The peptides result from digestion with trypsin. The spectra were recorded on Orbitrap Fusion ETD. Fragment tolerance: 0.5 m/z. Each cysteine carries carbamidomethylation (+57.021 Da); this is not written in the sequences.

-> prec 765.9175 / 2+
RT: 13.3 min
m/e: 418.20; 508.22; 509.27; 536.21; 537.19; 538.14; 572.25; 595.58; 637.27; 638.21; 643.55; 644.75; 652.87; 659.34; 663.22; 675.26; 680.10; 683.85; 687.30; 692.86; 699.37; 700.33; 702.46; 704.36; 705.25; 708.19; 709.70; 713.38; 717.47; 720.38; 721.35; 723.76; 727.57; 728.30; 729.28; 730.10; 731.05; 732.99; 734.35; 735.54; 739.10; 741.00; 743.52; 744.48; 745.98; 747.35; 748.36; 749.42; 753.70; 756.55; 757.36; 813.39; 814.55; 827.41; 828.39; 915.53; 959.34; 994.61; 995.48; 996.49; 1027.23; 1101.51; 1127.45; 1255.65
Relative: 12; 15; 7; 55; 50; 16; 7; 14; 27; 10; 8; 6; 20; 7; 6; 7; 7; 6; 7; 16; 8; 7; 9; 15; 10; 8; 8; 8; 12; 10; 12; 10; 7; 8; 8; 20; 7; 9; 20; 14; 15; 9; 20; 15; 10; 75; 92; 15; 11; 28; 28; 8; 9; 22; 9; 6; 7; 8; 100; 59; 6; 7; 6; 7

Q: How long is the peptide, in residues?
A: A total of 15 residues.

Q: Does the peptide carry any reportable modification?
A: Negative.

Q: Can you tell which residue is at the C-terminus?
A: Lysine, i.e. K.

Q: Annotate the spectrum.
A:
y5: 572.25
y6 +S: 659.34
y8 +PA: 827.41
y10 +PA: 995.48
y13^2 +DGH: 652.87
b5: 536.21
b7 +PA: 704.36
b10 +PAS: 959.34
b12 +PA: 1127.45
b13 +K: 1255.65
b14^2 +E: 692.86
b7-17: 687.30
a5: 508.22
y8 13C: 828.39
y10 13C: 996.49

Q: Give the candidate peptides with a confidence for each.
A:
#1 LLDGHPAPASPAKEK [99%]